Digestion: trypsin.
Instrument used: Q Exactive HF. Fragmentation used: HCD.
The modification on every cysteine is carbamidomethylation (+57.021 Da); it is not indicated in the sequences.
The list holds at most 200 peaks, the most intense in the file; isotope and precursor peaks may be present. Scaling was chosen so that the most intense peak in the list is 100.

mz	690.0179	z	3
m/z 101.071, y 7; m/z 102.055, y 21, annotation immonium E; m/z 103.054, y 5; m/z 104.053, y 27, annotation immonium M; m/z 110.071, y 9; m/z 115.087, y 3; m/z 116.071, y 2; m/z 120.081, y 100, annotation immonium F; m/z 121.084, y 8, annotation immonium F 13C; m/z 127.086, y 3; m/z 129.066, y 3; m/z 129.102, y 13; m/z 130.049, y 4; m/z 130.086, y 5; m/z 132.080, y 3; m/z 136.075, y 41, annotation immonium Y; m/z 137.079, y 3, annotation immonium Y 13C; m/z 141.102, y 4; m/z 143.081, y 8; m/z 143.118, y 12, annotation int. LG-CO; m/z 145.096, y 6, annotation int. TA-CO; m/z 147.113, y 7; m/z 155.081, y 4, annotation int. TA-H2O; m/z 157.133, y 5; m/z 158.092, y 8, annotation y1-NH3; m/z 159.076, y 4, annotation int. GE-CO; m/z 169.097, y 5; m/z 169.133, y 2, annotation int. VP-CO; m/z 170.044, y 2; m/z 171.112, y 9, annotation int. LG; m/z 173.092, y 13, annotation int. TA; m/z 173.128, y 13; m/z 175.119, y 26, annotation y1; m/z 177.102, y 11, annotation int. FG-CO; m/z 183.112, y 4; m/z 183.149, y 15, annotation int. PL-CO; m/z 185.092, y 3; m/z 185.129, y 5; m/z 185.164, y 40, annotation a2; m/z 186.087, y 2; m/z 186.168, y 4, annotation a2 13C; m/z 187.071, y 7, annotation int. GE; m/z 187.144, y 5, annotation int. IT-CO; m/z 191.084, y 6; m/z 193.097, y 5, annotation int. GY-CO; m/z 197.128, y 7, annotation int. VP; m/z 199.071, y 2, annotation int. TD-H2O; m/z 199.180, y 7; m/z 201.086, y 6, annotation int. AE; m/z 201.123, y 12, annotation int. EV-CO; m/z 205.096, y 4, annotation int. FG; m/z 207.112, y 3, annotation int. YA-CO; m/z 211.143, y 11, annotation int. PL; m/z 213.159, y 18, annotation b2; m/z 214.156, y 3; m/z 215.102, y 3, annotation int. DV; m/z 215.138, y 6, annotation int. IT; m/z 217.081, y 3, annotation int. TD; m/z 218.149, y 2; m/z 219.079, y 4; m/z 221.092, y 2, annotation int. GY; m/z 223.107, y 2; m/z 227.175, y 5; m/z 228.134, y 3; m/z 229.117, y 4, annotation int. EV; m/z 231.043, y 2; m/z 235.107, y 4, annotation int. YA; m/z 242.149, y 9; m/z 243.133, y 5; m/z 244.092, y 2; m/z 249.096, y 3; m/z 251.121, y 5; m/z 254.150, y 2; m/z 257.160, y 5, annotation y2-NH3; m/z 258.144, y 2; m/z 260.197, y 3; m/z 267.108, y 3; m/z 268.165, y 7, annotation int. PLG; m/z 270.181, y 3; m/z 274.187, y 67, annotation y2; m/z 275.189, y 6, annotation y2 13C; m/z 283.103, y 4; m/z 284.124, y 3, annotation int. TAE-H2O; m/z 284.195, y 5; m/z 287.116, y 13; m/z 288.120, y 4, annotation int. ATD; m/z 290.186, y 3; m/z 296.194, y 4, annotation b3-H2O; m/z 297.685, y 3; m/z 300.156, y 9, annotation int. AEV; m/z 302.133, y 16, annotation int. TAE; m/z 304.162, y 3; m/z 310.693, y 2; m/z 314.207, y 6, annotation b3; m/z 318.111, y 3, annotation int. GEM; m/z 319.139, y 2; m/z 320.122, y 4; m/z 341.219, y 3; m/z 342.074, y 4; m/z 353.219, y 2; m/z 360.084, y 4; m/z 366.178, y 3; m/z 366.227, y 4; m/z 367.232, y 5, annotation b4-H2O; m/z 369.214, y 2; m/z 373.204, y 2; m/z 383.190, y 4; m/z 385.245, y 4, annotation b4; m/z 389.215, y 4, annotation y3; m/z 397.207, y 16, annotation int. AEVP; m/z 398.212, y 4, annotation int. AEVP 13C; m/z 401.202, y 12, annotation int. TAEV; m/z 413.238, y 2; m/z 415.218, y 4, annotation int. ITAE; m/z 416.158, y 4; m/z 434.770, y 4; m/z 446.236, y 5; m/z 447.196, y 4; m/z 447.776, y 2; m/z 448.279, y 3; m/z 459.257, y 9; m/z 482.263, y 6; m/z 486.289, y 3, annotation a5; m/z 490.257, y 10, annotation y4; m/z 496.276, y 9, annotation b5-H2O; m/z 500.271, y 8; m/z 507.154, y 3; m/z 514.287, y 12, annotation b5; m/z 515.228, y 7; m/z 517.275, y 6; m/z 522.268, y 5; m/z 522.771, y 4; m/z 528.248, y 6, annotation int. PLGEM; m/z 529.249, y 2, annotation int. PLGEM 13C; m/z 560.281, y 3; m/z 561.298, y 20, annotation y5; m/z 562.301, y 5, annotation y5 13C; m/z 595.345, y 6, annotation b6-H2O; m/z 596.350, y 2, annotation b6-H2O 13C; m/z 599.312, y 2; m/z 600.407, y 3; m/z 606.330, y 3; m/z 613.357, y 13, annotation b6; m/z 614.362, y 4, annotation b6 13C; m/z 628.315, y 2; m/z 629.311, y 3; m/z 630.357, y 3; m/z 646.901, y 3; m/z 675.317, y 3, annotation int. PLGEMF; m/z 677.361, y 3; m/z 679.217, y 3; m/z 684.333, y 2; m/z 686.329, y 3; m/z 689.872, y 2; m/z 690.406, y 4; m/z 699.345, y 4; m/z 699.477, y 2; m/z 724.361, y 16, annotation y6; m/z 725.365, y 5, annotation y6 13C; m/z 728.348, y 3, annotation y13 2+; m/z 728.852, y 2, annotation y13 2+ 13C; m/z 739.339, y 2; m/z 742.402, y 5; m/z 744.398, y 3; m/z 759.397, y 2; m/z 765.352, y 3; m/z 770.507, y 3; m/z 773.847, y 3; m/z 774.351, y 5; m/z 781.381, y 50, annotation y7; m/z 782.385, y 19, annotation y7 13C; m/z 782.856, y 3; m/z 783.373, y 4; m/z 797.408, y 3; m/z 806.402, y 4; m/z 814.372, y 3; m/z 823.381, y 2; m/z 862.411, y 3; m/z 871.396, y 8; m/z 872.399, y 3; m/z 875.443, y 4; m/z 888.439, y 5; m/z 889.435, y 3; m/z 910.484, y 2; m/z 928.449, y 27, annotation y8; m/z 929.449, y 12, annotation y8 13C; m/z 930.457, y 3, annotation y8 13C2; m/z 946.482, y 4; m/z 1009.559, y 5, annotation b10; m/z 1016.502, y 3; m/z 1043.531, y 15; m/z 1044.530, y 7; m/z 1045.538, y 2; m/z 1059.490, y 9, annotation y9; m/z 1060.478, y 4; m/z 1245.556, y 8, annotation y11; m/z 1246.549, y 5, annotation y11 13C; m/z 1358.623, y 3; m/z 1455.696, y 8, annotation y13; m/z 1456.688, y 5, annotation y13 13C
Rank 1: VITAEVPLGEMFGYATDVR - 99%
Monoisotopic mass: 2067.0347 Da
Explained intensity: 65%
Backbone bonds with an ion: 15 of 18
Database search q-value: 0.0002
Measured neutral mass: 2067.032 Da
Order not shown by the fragments: V1-I2, P7-L8, G9-E10